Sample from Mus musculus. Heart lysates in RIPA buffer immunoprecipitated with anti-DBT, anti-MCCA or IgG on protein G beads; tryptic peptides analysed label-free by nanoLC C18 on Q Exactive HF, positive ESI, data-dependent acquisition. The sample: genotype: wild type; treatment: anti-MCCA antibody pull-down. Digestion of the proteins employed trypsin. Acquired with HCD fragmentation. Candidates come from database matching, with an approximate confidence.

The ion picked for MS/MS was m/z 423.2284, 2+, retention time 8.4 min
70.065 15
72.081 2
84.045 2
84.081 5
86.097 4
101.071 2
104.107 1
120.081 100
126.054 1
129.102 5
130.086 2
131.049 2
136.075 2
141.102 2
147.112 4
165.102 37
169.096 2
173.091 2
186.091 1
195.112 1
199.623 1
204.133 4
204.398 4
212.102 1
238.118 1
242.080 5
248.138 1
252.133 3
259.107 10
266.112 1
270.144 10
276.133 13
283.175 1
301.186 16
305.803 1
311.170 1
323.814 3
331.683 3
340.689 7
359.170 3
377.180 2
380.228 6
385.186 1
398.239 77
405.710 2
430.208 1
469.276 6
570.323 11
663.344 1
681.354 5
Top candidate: FQTAPPGK, high
Explained intensity: 81%
Backbone bonds with an ion: 6 of 7
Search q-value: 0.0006
Protein match: Mitochondrial carnitine/acylcarnitine carrier protein (Slc25a20, Q9Z2Z6)
Position in protein: 237-244
Taxon: Mus musculus
Assignments: {"immonium P": 70.065, "immonium Q-NH3": 84.045, "immonium K-NH3": 84.081, "immonium Q": 101.071, "immonium F": 120.081, "y1-H2O": 129.102, "y1-NH3": 130.086, "internal-AP-CO": 141.102, "y1": 147.112, "internal-AP": 169.096, "internal-TA": 173.091, "internal-PP": 195.112, "y4^2+": 199.623, "y2": 204.133, "a2": 248.138, "internal-PPG": 252.133, "b2-NH3": 259.107, "internal-TAP": 270.144, "b2": 276.133, "y3-H2O": 283.175, "y3": 301.186, "y7-H2O^2+": 340.689, "b3-H2O": 359.170, "b3": 377.180, "y4-H2O": 380.228, "y4": 398.239, "b4-H2O": 430.208, "y5": 469.276, "y6": 570.323, "y7-NH3": 681.354}